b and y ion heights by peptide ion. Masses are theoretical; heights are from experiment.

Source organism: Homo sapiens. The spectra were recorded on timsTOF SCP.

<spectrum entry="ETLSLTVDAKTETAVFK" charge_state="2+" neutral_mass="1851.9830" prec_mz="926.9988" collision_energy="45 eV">
<x>294.1812 393.2496 431.2137 464.2867 565.3344 645.3454 1309.6998</x>
<i>92 70 93 100 8 50 30</i>
<assignment>"y2" "y3" "b4" "y4" "y5" "b6" "y12"</assignment>
</spectrum>

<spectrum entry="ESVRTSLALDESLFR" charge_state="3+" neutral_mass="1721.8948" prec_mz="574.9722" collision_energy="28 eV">
<x>322.1874 387.2112 422.7298 435.2714 472.2514 522.3035 536.7853 644.8226 651.3461 660.3311 766.3730 773.4152 844.4523 879.4570 1072.5634</x>
<i>79 100 90 80 65 61 66 91 93 58 80 48 64 56 28</i>
<assignment>"y2" "b7(2+)" "b8(2+)" "y3" "b4" "y4" "b10(2+)" "b12(2+)" "y5" "b6" "y6" "b7" "b8" "y7" "b10"</assignment>
</spectrum>

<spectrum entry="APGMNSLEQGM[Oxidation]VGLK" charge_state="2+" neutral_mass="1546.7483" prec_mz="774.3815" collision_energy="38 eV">
<x>317.2183 357.1591 416.2867 471.2020 558.2341 563.3221 620.3436 748.4022 800.3607 877.4448 990.5289 1077.5609 1191.6038</x>
<i>85 61 72 77 100 60 69 71 51 48 59 61 53</i>
<assignment>"y3" "b4" "y4" "b5" "b6" "y5" "y6" "y7" "b8" "y8" "y9" "y10" "y11"</assignment>
</spectrum>

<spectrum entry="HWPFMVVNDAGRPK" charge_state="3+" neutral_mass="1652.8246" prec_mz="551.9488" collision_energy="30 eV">
<x>324.1455 379.2012 400.2667 421.1983 428.7354 449.2256 457.2881 478.2696 528.3253 543.7899 568.2667 617.3240 643.3522 665.8505 699.3072 705.8404 754.3668 757.3951 758.8901 798.3755 856.4636 897.4440 955.5320 1126.5139</x>
<i>100 43 46 27 35 54 30 39 91 37 49 36 61 47 63 42 26 48 29 48 34 22 38 33</i>
<assignment>"b2" "y7(2+)" "y3" "b3" "y8(2+)" "b7(2+)" "y4" "y9(2+)" "y5" "y10(2+)" "b4" "y11(2+)" "y6" "y12(2+)" "b5" "b12(2+)" "b13(2+)" "y7" "y13(2+)" "b6" "y8" "b7" "y9" "b9"</assignment>
</spectrum>

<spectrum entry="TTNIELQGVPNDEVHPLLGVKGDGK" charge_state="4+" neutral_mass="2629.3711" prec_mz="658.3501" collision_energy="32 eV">
<x>317.1456 319.1612 376.1827 430.2296 492.2979 504.2776 559.2722 660.3675 672.3563 732.3963 773.4516 789.4177 800.4149 837.9441 857.4363 915.9891 980.0184 983.5884</x>
<i>61 73 29 54 6 68 79 38 68 71 30 100 59 53 49 52 68 21</i>
<assignment>"b3" "y3" "y4" "b4" "y10(2+)" "y5" "b5" "y7" "b6" "y14(2+)" "y8" "y15(2+)" "b7" "y16(2+)" "b8" "y18(2+)" "y19(2+)" "y10"</assignment>
</spectrum>

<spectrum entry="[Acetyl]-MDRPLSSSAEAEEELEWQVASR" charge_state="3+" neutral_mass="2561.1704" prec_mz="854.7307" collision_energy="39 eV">
<x>262.1510 333.1881 432.2565 445.1864 494.2318 558.7531 560.3151 594.2717 655.3232 658.7930 723.3143 742.3552 746.3944 787.8356 829.3873 844.3776 875.4370 908.8989 910.9185 916.4193 987.4564 988.5211 1116.4990 1117.5636 1187.5361 1246.6062 1316.5787</x>
<i>30 42 66 45 54 100 41 59 35 35 66 22 51 69 32 27 31 30 40 37 61 28 27 5 21 59 27</i>
<assignment>"y2" "y3" "y4" "b3" "b9(2+)" "b10(2+)" "y5" "b11(2+)" "b5" "b12(2+)" "b13(2+)" "b6" "y6" "b14(2+)" "b7" "b15(2+)" "y7" "b16(2+)" "y16(2+)" "b8" "b9" "y8" "b10" "y9" "b11" "y10" "b12"</assignment>
</spectrum>

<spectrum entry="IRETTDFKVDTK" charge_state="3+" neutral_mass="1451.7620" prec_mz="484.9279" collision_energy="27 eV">
<x>248.1605 270.1924 295.6790 301.1689 358.6823 363.1874 369.2133 399.2350 432.2165 462.2558 477.2505 496.2640 500.2827 527.7744 545.7982 590.3508 592.2957 601.3304 603.3117 653.8355 670.3463 716.3574 737.4192 852.4462 863.4258 991.5208 1054.5415</x>
<i>21 7 13 8 7 18 28 8 11 41 6 9 12 10 12 12 7 9 35 10 9 100 6 6 15 10 2</i>
<assignment>"y2" "b2" "y5(2+)" "b5(2+)" "b6(2+)" "y3" "y6(2+)" "b3" "b7(2+)" "y4" "y8(2+)" "b8(2+)" "b4" "y9(2+)" "b9(2+)" "y5" "y10(2+)" "b5" "b10(2+)" "b11(2+)" "y11(2+)" "b6" "y6" "y7" "b7" "b8" "y9"</assignment>
</spectrum>

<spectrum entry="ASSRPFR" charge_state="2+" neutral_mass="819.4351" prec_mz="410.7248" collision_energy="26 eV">
<x>402.2096 419.2401 499.2623 575.3412 646.3307 662.3733</x>
<i>100 63 72 75 84 68</i>
<assignment>"b4" "y3" "b5" "y4" "b6" "y5"</assignment>
</spectrum>

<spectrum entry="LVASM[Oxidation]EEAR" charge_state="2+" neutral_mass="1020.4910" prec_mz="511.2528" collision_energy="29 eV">
<x>246.1561 284.1969 375.1987 504.2412 651.2767 738.3087 776.3495 809.3458 847.3866 908.4142</x>
<i>44 36 53 40 33 57 16 100 36 63</i>
<assignment>"y2" "b3" "y3" "y4" "y5" "y6" "b7" "y7" "b8" "y8"</assignment>
</spectrum>

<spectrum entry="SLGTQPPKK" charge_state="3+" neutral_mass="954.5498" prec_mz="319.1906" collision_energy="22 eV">
<x>201.1234 372.2605 469.3133 597.3719 755.4410</x>
<i>35 47 100 43 20</i>
<assignment>"b2" "y3" "y4" "y5" "y7"</assignment>
</spectrum>

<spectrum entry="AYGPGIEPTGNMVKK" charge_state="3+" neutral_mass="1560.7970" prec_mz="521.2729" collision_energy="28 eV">
<x>235.1077 275.2078 292.1292 374.2762 389.2180 437.7444 446.2034 505.3167 559.2875 587.3184 619.3596 635.8448 664.3556 676.3810 688.3301 745.8872 777.4287 874.4815 1003.5241 1116.6082</x>
<i>81 65 44 48 55 81 35 100 36 57 44 93 65 56 44 52 53 85 45 52</i>
<assignment>"b2" "y2" "b3" "y3" "y7(2+)" "y8(2+)" "b5" "y4" "b6" "y11(2+)" "y5" "y12(2+)" "y13(2+)" "y6" "b7" "y14(2+)" "y7" "y8" "y9" "y10"</assignment>
</spectrum>

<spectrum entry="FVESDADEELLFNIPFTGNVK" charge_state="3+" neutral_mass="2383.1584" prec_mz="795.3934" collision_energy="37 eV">
<x>360.2242 376.1867 381.7109 417.2456 463.2187 518.2933 578.2457 665.3617 681.8926 746.4139 762.4145 764.3098 875.4985 893.3523 989.5414 1022.3949 1135.4790 1136.6099 1248.5630</x>
<i>29 45 51 50 27 37 26 26 52 21 100 17 17 27 22 39 25 19 47</i>
<assignment>"y3" "b3" "y7(2+)" "y4" "b4" "y5" "b5" "y6" "y12(2+)" "y13(2+)" "y7" "b7" "y8" "b8" "y9" "b9" "b10" "y10" "b11"</assignment>
</spectrum>